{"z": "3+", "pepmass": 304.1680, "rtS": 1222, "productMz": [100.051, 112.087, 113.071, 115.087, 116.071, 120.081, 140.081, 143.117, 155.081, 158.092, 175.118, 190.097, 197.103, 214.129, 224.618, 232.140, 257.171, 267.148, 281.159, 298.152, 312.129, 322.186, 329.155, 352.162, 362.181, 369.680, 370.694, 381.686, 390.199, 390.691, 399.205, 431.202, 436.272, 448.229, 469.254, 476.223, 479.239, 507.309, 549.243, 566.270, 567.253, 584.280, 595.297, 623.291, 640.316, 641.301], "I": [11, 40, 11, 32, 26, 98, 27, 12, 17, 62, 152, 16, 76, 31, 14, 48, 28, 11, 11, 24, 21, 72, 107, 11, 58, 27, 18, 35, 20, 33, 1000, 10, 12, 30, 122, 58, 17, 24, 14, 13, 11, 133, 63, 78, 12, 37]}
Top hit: IGRN(+0.98)FFR
Estimated confidence: 99%
Modifications: deamidation on N4
Formula: C42H63N13O10
Mass error: +0.1 ppm
Explained intensity: 73%
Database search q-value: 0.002
Measured neutral mass: 909.482 Da
Stretches of unproven order: none
Ion assignments: {"112.09": "imm. R-NH3", "120.08": "imm. F", "143.12": "a2", "158.09": "y1-NH3", "175.12": "y1", "214.13": "int. GR", "322.19": "y2", "329.16": "int. GRN(+0.98)", "362.18": "y5-NH3++", "370.69": "y5++", "390.69": "y6-NH3++", "399.21": "y6++", "469.25": "y3", "476.22": "int. GRN(+0.98)F", "566.27": "y4-H2O", "567.25": "y4-NH3", "584.28": "y4"}

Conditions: Sample conditions: organism: Homo sapiens; material: ancient dental calculus; protein fraction: insoluble (GuHCl). The enzyme used for digestion was trypsin.